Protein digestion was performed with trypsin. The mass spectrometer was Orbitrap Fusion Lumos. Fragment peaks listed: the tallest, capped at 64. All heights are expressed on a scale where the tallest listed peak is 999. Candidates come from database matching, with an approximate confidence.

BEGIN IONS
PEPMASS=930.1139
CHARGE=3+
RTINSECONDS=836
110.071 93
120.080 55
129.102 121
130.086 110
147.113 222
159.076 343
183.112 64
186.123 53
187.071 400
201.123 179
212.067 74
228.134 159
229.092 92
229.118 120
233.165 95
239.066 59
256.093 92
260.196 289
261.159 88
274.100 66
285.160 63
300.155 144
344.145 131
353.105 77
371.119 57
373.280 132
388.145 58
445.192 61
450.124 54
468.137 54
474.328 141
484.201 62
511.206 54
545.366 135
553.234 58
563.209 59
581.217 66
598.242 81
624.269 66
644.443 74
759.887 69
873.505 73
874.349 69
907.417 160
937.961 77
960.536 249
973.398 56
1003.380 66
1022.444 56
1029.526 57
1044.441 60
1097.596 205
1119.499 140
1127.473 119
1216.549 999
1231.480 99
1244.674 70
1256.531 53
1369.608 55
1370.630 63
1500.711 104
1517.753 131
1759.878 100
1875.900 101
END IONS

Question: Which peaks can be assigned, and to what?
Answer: 147.113 is y1 +K | 260.196 is y2 +L | 373.280 is y3 +L | 474.328 is y4 +T | 545.366 is y5 +A | 873.505 is y8 +NDV | 960.536 is y9 +S | 1097.596 is y10 +H | 1517.753 is y14 | 1759.878 is y16 +LE | 937.961 is y17++ +D | 187.071 is b2 +DA | 300.155 is b3 +L | 129.102 is y1-H2O | 130.086 is y1-NH3 | 159.076 is a2 | 201.123 is internal DI-CO | 228.134 is internal LN | 229.092 is internal NN | 229.118 is internal DI | 344.145 is internal DID | 388.145 is internal NGTD | 445.192 is internal TDID | 110.071 is immonium H | 120.080 is immonium F

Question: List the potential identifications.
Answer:
1) DALNNGTDIDLESGEFHSNDVATLLK: 99%

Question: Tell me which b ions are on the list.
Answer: b2 and b3.